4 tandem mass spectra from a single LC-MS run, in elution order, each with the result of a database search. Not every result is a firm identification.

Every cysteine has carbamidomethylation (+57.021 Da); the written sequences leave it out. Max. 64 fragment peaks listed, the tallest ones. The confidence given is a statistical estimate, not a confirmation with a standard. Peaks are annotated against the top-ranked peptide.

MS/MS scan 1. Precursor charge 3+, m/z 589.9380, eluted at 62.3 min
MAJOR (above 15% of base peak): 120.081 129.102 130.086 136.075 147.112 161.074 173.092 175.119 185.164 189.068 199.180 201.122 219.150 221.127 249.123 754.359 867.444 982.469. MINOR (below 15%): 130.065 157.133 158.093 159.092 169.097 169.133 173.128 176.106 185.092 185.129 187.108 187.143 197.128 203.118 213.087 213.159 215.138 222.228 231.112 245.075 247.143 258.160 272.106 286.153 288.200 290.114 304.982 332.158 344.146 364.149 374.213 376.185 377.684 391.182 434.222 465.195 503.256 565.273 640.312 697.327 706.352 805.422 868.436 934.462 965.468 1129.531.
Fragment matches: 175.119 -> y1 | 374.213 -> y3 | 503.256 -> y4 | 640.312 -> y5 | 697.327 -> y6 | 754.359 -> y7 | 377.684 -> y7++ | 867.444 -> y8 | 434.222 -> y8++ | 982.469 -> y9 | 1129.531 -> y10 | 565.273 -> y10++ | 189.068 -> b2 | 290.114 -> b3 | 158.093 -> y1-NH3 | 272.106 -> b3-H2O | 161.074 -> a2 | 364.149 -> TFD internal | 376.185 -> FDL internal | 465.195 -> TTFD internal | 120.081 -> F immonium
Suggested sequence: GMTFTTFDLGGHEQAR [99%]

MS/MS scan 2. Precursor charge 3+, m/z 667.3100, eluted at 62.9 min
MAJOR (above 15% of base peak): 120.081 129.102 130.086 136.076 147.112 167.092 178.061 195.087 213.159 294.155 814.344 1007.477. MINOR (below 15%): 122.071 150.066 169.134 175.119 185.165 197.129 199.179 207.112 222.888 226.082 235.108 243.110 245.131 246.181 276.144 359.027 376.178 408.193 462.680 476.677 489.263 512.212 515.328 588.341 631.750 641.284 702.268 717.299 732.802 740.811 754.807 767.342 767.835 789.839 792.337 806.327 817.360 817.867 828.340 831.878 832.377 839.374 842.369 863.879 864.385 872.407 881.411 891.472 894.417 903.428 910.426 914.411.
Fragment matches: 147.112 -> y1 | 246.181 -> y2 | 903.428 -> y16++ | 195.087 -> b2 | 294.155 -> b3 | 476.677 -> b8++ | 754.807 -> b14++ | 828.340 -> b15++ | 129.102 -> y1-H2O | 130.086 -> y1-NH3 | 894.417 -> y16-H2O++ | 276.144 -> b3-H2O | 631.750 -> b12-H2O++ | 167.092 -> a2 | 120.081 -> F immonium
Suggested sequence: GHVFEESQVAGTPMFVVK plus a calcium ion in place of two protons (+37.947 Da), site not determined [40%]; alternatively none of these [60%]

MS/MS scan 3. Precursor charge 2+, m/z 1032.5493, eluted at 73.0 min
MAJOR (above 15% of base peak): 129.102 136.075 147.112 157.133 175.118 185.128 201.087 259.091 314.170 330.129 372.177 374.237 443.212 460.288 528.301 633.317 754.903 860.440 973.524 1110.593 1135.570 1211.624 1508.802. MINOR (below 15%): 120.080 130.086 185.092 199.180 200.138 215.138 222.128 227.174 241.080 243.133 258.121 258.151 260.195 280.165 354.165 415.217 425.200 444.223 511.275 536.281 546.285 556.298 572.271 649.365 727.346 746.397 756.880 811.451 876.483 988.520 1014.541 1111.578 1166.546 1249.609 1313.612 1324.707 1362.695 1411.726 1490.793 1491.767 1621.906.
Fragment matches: 147.112 -> y1 | 260.195 -> y2 | 374.237 -> y3 | 546.285 -> y5 | 633.317 -> y6 | 746.397 -> y7 | 860.440 -> y8 | 973.524 -> y9 | 1110.593 -> y10 | 1211.624 -> y11 | 1324.707 -> y12 | 1411.726 -> y13 | 1508.802 -> y14 | 754.903 -> y14++ | 1621.906 -> y15 | 811.451 -> y15++ | 185.128 -> b2 | 314.170 -> b3 | 443.212 -> b4 | 556.298 -> b5 | 129.102 -> y1-H2O | 130.086 -> y1-NH3 | 1490.793 -> y14-H2O | 1491.767 -> y14-NH3 | 425.200 -> b4-H2O | 157.133 -> a2 | 415.217 -> a4 | 528.301 -> a5 | 185.092 -> PS internal | 201.087 -> AE internal | 215.138 -> LT internal | 241.080 -> EE-H2O internal | 243.133 -> EL internal | 259.091 -> EE internal | 330.129 -> AEE internal | 354.165 -> EEL-H2O internal | 372.177 -> EEL internal | 536.281 -> PSLTH internal | 649.365 -> PSLTHL internal
Suggested sequence: LAEELPSLTHLNLSGN[Deamidated]NLK [90%]; alternatively LAEELPSLTHLNLSGNN[Deamidated]LK [5%]
These differ only in where the modification sits.

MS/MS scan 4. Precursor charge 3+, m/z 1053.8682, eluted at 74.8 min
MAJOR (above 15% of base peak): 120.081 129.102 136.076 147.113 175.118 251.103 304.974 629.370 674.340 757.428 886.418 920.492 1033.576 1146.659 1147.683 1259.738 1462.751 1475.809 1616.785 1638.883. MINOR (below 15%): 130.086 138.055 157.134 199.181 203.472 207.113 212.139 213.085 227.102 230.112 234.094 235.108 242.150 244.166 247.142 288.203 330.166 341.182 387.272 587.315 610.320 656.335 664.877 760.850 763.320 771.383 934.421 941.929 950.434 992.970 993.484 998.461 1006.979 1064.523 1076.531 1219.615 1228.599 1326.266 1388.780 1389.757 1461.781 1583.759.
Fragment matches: 175.118 -> y1 | 288.203 -> y2 | 387.272 -> y3 | 629.370 -> y5 | 757.428 -> y6 | 920.492 -> y7 | 1033.576 -> y8 | 1146.659 -> y9 | 1259.738 -> y10 | 1388.780 -> y11 | 1475.809 -> y12 | 1638.883 -> y13 | 587.315 -> b5 | 674.340 -> b6 | 886.418 -> b8 | 1228.599 -> b11 | 760.850 -> b13++ | 950.434 -> b16++ | 1006.979 -> b17++ | 1064.523 -> y17-NH3++ | 212.139 -> b2-H2O | 341.182 -> b3-NH3 | 656.335 -> b6-H2O | 941.929 -> b16-NH3++ | 998.461 -> b17-NH3++ | 213.085 -> PD internal | 230.112 -> TQ internal | 251.103 -> YS internal | 330.166 -> SEL internal | 136.076 -> Y immonium
Suggested sequence: KTQQTSPDKVDYEYSELLLYQNQVLR selected as M+1 [99%]

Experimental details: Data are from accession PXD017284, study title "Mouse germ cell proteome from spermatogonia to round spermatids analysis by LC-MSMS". Sampled organism(s): Mus musculus. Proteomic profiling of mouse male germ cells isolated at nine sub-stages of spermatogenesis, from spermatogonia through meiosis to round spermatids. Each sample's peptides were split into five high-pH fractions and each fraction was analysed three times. Experimental condition: material: male germ cells; fraction: fraction 3. Digestion enzyme: trypsin. Instrument = Q Exactive HF; fragmentation = HCD.